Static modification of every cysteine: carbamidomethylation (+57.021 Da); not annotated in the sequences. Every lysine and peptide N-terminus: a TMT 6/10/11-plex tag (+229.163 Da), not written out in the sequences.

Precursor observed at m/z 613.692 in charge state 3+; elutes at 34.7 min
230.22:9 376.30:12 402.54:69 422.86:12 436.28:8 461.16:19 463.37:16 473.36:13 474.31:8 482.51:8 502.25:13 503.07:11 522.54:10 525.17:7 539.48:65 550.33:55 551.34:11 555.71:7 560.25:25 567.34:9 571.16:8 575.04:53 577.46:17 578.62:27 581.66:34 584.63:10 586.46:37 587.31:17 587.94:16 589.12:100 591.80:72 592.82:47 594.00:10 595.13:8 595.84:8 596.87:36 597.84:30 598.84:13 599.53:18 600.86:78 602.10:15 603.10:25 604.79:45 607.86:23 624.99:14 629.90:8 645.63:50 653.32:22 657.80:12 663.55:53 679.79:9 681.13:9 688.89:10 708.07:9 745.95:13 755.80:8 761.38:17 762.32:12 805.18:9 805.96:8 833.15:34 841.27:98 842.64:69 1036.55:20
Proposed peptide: TKDCNVISSK (99%)
PTMs: only the fixed ones
Monoisotopic mass: 1838.0540 Da
Share of listed intensity explained: 30%
Precursor neutral mass: 1838.054 Da
What each peak is:
589.12 → b6++
402.54 → b3++
539.48 → b5++
550.33 → y3
663.55 → y4
645.63 → b7++
607.86 → p-H2O+++
1036.55 → y7
463.37 → y2
376.30 → y1
551.34 → y3 isotope
688.89 → b8++
482.51 → b4++

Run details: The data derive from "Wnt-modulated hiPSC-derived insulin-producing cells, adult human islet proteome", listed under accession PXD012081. The sample was taken from Homo sapiens. Conditions of this sample: run type: fraction series; material: hiPSC-derived pancreatic endocrine cells and adult pancreatic islets (mixed in TMT pool); extract: basic pH reversed-phase peptide fraction. Digested with trypsin. Acquisition details: instrument Orbitrap Fusion, fragmentation CID. Fragments were measured at unit resolution, so match them within 0.5 m/z.